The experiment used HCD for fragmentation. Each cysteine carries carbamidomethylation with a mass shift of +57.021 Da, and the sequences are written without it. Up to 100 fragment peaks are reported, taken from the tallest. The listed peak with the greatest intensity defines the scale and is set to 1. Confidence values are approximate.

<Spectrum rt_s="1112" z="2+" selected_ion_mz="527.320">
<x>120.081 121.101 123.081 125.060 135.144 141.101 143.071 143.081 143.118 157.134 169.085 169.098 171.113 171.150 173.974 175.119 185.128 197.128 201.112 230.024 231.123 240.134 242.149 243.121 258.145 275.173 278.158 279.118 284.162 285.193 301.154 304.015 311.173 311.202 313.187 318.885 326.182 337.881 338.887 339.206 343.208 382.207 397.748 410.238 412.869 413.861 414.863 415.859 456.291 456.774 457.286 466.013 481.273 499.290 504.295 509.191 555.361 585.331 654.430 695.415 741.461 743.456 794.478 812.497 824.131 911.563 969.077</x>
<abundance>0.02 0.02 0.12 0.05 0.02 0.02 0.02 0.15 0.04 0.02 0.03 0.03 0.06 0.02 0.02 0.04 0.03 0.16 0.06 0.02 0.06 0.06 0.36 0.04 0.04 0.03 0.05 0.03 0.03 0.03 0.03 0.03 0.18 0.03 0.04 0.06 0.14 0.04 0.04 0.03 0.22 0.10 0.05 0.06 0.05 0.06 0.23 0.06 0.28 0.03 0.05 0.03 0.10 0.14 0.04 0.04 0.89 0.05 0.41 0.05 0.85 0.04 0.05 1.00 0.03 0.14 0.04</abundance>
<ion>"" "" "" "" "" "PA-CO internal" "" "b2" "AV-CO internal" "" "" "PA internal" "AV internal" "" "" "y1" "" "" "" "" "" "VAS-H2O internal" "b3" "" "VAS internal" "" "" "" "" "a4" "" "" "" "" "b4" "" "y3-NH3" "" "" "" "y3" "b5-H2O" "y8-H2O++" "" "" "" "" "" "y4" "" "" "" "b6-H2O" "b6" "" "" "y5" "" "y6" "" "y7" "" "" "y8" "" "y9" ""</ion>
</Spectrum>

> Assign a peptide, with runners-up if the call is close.
AAVASVVLPAR - fairly high, 90%

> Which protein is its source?
Bcl-2-like protein 13 (BCL2L13, Q9BXK5), residues 322 to 332.

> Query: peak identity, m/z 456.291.
m/z 456.291 is assigned as y4, that is, the last 4 residues (LPAR), charge 1+.